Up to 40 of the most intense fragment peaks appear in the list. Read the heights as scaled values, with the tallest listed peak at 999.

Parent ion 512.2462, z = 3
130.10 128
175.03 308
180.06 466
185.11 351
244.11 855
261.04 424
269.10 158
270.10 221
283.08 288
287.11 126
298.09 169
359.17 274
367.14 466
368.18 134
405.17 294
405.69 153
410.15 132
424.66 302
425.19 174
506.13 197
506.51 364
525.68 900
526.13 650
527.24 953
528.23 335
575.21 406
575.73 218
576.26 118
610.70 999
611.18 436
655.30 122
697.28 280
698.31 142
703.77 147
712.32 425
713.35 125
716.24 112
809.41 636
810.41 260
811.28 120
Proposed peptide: QWAVSDDSESVRR
How sure: almost certain, 99%
Could also be: n/a
Elemental formula: C63H99N21O24 | Precursor mass error: -0.3 ppm | Intensity explained: 31% | Cleavages seen: 7 of 12 | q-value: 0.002 | Protein: Putative signal transduction protein with Nacht domain (Tery_2632, Q111J7) | Neutral mass: 1533.717 Da | Order taken from the database: S5-D6, S8-R12
Fragment matches: 175.03 -> y1 | 287.11 -> a2 | 298.09 -> b2-NH3 | 367.14 -> y6^2 | 424.66 -> y7^2 | 506.51 -> p-H2O^3 | 525.68 -> y9^2 | 575.21 -> y10^2 | 610.70 -> y11^2 | 703.77 -> y12^2

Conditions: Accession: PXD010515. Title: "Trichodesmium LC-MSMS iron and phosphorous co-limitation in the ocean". Origin (species): Trichodesmium erythraeum IMS101. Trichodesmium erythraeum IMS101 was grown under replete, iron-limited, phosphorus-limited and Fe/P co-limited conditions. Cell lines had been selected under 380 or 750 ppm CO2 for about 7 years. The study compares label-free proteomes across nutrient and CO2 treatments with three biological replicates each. The sample: strain: IMS101. Proteolysis: trypsin. Instrument of acquisition: Orbitrap Fusion. Fragments were measured at unit resolution, so match them within 0.5 m/z.